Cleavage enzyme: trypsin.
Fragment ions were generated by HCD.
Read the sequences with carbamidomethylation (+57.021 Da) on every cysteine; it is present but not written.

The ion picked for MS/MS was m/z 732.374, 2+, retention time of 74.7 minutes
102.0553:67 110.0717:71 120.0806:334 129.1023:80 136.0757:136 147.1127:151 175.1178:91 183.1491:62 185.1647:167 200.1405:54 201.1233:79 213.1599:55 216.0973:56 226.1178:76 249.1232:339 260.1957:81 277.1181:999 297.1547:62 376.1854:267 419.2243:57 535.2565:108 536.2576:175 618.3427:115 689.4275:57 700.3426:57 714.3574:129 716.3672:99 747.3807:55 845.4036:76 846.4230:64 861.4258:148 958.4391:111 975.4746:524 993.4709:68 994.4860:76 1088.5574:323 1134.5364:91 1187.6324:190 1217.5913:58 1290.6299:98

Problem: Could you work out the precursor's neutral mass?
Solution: In daltons, 1462.733, from (m/z − 1.00728) × 2.

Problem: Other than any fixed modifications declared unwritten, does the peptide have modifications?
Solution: Nope.

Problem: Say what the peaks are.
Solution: 102.0553 [Imm-E] | 120.0806 [Imm-F] | 129.1023 [y1-H2O] | 147.1127 [y1] | 185.1647 [internal VI-CO] | 213.1599 [internal VI] | 249.1232 [a2] | 260.1957 [y2] | 277.1181 [b2] | 376.1854 [b3] | 618.3427 [y5] | 747.3807 [y6] | 861.4258 [y7] | 958.4391 [y8-NH3] | 975.4746 [y8] | 1088.5574 [y9] | 1187.6324 [y10]

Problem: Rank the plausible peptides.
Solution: {"FEVINNETEQLK": "high"}